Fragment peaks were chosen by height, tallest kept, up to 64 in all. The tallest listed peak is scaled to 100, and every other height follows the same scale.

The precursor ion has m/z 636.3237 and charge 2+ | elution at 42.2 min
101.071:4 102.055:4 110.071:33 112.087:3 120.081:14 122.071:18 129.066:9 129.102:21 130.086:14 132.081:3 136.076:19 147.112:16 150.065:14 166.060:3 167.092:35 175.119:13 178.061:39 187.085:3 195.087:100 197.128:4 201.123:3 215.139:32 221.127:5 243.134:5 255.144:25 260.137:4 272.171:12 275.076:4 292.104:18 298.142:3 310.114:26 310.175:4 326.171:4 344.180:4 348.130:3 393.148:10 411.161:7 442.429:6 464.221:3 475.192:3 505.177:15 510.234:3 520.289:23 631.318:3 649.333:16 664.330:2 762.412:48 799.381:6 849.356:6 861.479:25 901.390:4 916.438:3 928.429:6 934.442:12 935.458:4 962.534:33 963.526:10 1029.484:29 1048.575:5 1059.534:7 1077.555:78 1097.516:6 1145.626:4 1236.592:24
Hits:
1. GHDTVLETFPR (0.99)
Molecular formula: C56H86N16O18 | Explained intensity: 64% | Bond coverage: 8 of 10 | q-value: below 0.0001 | Protein: PPM-type phosphatase domain-containing protein (HMPREF9195_01703, A0AA87NQ92) | Position in protein: 315-325 | Observed mass: 1270.633 Da | Residues the ladder does not order: G1-H2, T8-F9
Peak annotations:
175.119 y1
272.171 y2
520.289 y4
649.333 y5
762.412 y6
861.479 y7
962.534 y8
1077.555 y9
195.087 b2
310.114 b3
411.161 b4
510.234 b5
1097.516 b10
255.144 y2-NH3
631.318 y5-H2O
1059.534 y9-H2O
292.104 b3-H2O
393.148 b4-H2O
167.092 a2
201.123 internal-TV
215.139 internal-LE-CO
243.134 internal-LE
326.171 internal-LET-H2O
344.180 internal-LET
102.055 E immonium
110.071 H immonium
112.087 R-NH3 immonium
120.081 F immonium

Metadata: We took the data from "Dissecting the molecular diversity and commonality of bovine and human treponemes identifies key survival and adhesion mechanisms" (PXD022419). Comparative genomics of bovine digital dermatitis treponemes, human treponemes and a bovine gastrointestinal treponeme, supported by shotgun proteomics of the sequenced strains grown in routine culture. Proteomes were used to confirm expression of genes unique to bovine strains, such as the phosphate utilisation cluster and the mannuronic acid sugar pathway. Recorded for this sample: material: cell pellet. The digesting enzyme was trypsin. Source instrument: Q Exactive.